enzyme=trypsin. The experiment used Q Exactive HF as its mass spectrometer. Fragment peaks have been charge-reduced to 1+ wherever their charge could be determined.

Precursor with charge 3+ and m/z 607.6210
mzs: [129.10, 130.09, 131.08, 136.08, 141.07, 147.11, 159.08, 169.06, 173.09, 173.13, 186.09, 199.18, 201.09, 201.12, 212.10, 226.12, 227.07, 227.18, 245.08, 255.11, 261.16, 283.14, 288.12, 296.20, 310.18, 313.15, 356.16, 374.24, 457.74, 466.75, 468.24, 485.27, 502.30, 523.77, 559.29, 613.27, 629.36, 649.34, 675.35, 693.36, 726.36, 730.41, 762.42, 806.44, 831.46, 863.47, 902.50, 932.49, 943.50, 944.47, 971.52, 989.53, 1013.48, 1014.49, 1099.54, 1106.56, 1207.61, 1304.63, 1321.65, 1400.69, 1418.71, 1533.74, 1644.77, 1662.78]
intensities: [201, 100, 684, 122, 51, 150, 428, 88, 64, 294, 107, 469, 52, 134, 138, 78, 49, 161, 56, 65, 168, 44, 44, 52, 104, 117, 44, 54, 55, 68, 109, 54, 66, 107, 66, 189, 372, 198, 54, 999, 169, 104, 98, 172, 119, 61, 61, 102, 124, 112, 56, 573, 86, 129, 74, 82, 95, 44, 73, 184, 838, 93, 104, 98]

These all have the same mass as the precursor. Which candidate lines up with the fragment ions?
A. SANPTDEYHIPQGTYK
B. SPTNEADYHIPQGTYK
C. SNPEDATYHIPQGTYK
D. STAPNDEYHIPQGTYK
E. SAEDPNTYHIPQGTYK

SAEDPNTYHIPQGTYK, choice E. Number of matched b and y ions: 10 for A, 8 for B, 9 for C, 8 for D and 15 for E.

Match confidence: 0.99
Fragment assignments:
- y1, 147.11
- y2, 310.18
- y4, 468.24
- y6, 693.36
- y7, 806.44
- y8, 943.50
- y9, 1106.56
- y10, 1207.61
- y11, 1321.65
- y12, 1418.71
- y13, 1533.74
- y14, 1662.78
- b2, 159.08
- b3, 288.12
- b11^2, 613.27
- y1-H2O, 129.10
- y1-NH3, 130.09
- y6-H2O, 675.35
- y11-NH3, 1304.63
- y12-H2O, 1400.69
- y14-H2O, 1644.77
- b2-H2O, 141.07
- a2, 131.08
- AE-CO internal, 173.09
- QG internal, 186.09
- AE internal, 201.09
- PN internal, 212.10
- PQ internal, 226.12
- ED-H2O internal, 227.07
- ED internal, 245.08
- PQG internal, 283.14
- PNT internal, 313.15
- PNTYHI internal, 726.36
- imm Y, 136.08